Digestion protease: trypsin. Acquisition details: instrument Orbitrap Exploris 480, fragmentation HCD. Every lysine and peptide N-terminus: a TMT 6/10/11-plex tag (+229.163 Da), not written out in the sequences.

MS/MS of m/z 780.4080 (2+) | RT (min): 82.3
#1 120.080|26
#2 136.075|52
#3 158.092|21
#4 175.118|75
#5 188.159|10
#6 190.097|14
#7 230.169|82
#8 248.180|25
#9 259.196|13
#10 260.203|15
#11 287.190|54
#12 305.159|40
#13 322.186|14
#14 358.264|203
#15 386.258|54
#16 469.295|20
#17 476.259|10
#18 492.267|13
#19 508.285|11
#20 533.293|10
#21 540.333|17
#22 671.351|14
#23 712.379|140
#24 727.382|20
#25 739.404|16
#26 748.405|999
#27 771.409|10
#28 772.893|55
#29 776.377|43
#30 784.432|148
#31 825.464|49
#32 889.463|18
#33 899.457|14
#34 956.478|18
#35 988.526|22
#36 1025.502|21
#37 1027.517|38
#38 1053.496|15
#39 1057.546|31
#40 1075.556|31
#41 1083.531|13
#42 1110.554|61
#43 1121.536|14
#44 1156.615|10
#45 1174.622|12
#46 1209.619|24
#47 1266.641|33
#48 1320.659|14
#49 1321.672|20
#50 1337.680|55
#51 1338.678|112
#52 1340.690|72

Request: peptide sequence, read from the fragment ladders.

The precursor, m/z 780.4080 with charge state 2+, has neutral mass 1558.801 Da.

In the y series, reading runs from the C-terminus and begins at water plus a proton (19.018):
y1 175.118: +156.100 = R
y2 322.186: +147.068 = F
y 508.285: +186.099 = a mass that would fit W, or S + V
y 671.351: +163.066 = Y
y 784.432: +113.081 = L/I
y 899.457: +115.025 = D
y 956.478: +57.021 = G
y 1027.517: +71.039 = A
From the end of the y ladder to the whole peptide (MH+): 532.29 = a mass that would fit M(+15.99) + R, after taking off the terminal +229.16

With a proton (1.007) as the starting point, the b ladder from the N-terminus reads:
b1 287.190: +286.183 = G with the terminal +229.16
b2 386.258: +99.068 = V
b3 533.293: +147.035 = M(+15.99)
b 776.377: +243.084 = a mass that would fit D + Q, or E + N, or G + W
b 889.463: +113.086 = L/I

From these steps alone: GVM[+15.9949]AGDLY{186.099}FR. I and L are not distinguished.

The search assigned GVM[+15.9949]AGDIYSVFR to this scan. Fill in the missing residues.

- SV: calculated 186.100, observed 186.099
Peptide mass: 1558.802 Da (calculated).

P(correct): 99%
Interpreted peaks: 120.080 [imm. F], 136.075 [imm. Y], 158.092 [y1-17], 175.118 [y1], 230.169 [cleaved tag], 259.196 [a1], 287.190 [b1], 305.159 [y2-17], 322.186 [y2], 358.264 [a2], 386.258 [b2], 469.295 [b3-64], 508.285 [y4], 533.293 [b3], 540.333 [b4-64], 671.351 [y5], 712.379 [b6-64], 748.405 [p-64^2], 776.377 [b6], 784.432 [y6], 825.464 [b7-64], 889.463 [b7], 899.457 [y7], 956.478 [y8], 988.526 [b8-64], 1027.517 [y9], 1075.556 [b9-64], 1110.554 [y10-64], 1121.536 [b9-18], 1174.622 [b10-64], 1209.619 [y11-64]